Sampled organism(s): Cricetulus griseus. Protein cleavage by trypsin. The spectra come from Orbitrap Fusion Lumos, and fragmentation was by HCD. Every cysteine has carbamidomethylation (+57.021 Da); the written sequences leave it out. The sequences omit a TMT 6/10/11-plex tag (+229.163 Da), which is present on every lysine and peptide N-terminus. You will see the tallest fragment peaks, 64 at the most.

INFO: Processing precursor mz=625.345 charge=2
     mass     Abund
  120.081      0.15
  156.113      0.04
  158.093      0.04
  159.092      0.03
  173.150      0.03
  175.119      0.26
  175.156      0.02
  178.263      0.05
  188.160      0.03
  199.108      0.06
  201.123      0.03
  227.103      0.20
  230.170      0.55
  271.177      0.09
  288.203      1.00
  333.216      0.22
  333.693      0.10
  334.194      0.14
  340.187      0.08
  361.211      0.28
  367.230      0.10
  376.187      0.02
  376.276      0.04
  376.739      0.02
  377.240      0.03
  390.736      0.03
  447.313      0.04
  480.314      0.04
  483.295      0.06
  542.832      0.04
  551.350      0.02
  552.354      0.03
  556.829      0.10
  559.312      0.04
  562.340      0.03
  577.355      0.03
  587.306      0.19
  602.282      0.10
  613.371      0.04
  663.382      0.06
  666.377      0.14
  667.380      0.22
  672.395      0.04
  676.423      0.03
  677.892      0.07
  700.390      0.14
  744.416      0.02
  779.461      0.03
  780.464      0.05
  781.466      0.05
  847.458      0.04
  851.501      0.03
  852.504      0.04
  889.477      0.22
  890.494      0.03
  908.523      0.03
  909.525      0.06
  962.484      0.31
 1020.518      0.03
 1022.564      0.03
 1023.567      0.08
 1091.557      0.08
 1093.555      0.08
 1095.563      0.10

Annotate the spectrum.
288.203 y2; 230.170 cleaved tag; 962.484 b6; 361.211 b1; 175.119 y1; 333.216 a1; 889.477 y7; 227.103 int. PE; 587.306 b3; 120.081 F immonium; 700.390 b4; 602.282 int. PELFD; 271.177 y2-NH3; 340.187 int. PEL; 199.108 int. PE-CO; 663.382 y5; 847.458 b5; 158.093 y1-NH3; 559.312 a3; 672.395 a4; 376.187 int. LFD

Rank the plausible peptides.
MPELFDIR
Certainty: confident, 99%

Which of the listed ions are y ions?
y1, y2, y5 and y7.

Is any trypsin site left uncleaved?
No missed cleavages.